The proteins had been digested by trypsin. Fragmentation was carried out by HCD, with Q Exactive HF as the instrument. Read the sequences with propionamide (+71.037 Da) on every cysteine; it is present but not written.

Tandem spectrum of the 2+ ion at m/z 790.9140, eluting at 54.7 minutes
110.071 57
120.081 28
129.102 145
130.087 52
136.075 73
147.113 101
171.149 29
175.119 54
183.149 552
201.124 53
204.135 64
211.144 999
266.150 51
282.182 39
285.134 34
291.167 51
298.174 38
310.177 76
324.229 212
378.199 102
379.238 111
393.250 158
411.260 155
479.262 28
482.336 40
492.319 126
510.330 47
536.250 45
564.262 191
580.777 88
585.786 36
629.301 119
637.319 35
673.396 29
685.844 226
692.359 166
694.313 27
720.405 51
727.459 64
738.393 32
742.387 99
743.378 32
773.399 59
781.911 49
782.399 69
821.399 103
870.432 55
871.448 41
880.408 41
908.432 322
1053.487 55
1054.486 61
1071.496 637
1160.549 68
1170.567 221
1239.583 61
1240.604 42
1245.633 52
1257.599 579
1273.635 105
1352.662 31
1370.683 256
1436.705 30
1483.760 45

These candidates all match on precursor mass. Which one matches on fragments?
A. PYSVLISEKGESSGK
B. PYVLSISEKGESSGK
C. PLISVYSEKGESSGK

C, peptide PLISVYSEKGESSGK. Number of matched b and y ions: 11 for A, 11 for B and 23 for C.

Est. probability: 99%
What each peak is:
147.113,y1
204.135,y2
291.167,y3
378.199,y4
564.262,y6
692.359,y7
821.399,y8
908.432,y9
1071.496,y10
536.250,y10++
1170.567,y11
585.786,y11++
1257.599,y12
629.301,y12++
1370.683,y13
685.844,y13++
1483.760,y14
742.387,y14++
211.144,b2
324.229,b3
411.260,b4
510.330,b5
673.396,b6
129.102,y1-H2O
130.087,y1-NH3
1053.487,y10-H2O
1239.583,y12-H2O
1352.662,y13-H2O
393.250,b4-H2O
492.319,b5-H2O
1273.635,b12-NH3
637.319,b12-NH3++
183.149,a2
482.336,a5
781.911,precursor-H2O++
782.399,precursor-NH3++
201.124,int(IS)
136.075,immonium Y
1054.486,y10-H2O iso1